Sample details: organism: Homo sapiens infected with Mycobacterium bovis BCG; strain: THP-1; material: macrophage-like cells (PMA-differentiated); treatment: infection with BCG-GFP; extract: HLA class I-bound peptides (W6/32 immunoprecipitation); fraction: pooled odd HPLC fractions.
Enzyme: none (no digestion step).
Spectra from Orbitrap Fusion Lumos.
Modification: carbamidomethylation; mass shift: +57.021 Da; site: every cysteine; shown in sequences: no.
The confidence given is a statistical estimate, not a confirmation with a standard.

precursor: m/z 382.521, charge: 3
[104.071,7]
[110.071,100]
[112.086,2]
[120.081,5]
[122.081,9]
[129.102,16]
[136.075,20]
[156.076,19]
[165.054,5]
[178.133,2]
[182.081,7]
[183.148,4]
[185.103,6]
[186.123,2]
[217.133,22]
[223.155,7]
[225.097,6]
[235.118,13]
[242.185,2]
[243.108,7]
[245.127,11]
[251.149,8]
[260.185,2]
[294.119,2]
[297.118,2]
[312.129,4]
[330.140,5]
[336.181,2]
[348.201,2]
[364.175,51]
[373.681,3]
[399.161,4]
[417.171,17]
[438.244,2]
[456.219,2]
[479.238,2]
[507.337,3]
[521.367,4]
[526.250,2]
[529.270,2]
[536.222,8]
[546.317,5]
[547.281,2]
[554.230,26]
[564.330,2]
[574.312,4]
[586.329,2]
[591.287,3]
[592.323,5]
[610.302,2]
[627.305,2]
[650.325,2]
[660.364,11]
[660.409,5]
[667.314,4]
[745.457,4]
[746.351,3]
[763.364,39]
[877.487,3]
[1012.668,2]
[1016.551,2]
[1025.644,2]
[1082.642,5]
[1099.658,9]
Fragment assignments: 156.076 = y1; 243.108 = y2; 330.140 = y3; 417.171 = y4; 554.230 = y5; 667.314 = y6; 456.219 = y8 2+; 235.118 = b2; 479.238 = b4; 592.323 = b5; 225.097 = y2-H2O; 312.129 = y3-H2O; 399.161 = y4-H2O; 536.222 = y5-H2O; 746.351 = y7-H2O; 373.681 = y7-H2O 2+; 364.175 = b3-H2O; 574.312 = b5-H2O; 564.330 = a5; 217.133 = internal PF-CO; 223.155 = internal LH-CO; 245.127 = internal PF; 251.149 = internal LH; 348.201 = internal PLH; 110.071 = immonium H; 120.081 = immonium F
Possible sequences:
1. HPFPLHSSSH (0.99)
PTMs: none | Elemental formula: C52H72N16O14 | Theoretical neutral mass: 1144.5414 Da | Share of listed intensity explained: 63% | Protein match: Probable JmjC domain-containing histone demethylation protein 2C (JMJD1C, Q15652) | Residues the ladder does not order: H1-P2, F3-P4